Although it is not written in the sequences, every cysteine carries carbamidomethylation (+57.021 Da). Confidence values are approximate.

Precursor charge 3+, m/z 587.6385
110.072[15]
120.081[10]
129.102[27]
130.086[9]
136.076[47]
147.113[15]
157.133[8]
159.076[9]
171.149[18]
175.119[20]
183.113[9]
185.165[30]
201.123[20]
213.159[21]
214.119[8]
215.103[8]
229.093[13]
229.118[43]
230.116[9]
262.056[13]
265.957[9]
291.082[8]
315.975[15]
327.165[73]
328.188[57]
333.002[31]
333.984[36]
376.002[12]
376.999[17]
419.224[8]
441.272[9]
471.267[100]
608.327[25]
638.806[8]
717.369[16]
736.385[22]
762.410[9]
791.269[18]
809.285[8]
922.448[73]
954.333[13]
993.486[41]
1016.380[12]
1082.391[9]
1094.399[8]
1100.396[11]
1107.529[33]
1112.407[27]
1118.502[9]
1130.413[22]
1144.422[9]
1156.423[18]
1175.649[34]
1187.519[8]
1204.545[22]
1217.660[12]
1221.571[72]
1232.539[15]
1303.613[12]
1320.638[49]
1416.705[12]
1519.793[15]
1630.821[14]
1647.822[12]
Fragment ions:
471.267 y4
922.448 y8
1221.571 y11
328.188 b3
1320.638 y12
229.118 b2
993.486 y9
1107.529 y10
185.165 int VL-CO
608.327 y5
1204.545 y11-NH3
736.385 y6
213.159 int VL
201.123 a2
175.119 y1
717.369 y13++
110.072 immonium H
229.093 int NN
1303.613 y12-NH3
1647.822 y15
1416.705 y13-NH3
441.272 b4
214.119 int VN
215.103 int DV
ID: LDVLVNNAGEQHPQAR
Estimated probability: 0.99
PTMs: none; Molecular formula: C74H121N25O25; Calculated monoisotopic mass: 1759.8965 Da; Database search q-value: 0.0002; Observed mass: 1759.894 Da

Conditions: The digestion used trypsin. Fragment m/z values are singly charged equivalents where a charge could be assigned, and as recorded otherwise.